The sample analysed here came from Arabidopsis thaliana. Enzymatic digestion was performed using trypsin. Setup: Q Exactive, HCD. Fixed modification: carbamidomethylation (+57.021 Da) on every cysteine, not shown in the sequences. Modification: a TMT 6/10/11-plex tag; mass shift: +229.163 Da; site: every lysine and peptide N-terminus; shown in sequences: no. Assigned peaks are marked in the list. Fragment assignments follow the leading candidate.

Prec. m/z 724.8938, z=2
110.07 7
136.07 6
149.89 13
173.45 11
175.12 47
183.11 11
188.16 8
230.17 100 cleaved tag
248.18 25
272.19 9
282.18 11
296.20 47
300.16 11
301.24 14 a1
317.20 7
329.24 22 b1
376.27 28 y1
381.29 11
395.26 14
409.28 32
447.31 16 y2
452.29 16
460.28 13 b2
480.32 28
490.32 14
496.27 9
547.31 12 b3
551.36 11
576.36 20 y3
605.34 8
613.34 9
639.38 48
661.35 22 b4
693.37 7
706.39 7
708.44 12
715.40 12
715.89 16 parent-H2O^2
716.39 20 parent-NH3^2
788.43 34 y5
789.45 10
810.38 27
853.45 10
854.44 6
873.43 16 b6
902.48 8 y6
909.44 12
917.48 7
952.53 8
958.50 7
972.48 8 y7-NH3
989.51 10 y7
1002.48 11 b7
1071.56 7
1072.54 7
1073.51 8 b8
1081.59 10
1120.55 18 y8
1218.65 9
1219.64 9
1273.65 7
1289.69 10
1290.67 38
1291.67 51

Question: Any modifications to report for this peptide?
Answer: Nope.

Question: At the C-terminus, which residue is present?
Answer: K, lysine.

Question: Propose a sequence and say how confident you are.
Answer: VMSNPDEAK
P(correct): 0.99

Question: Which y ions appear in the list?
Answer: y1, y2, y3, y5, y6, y7 and y8.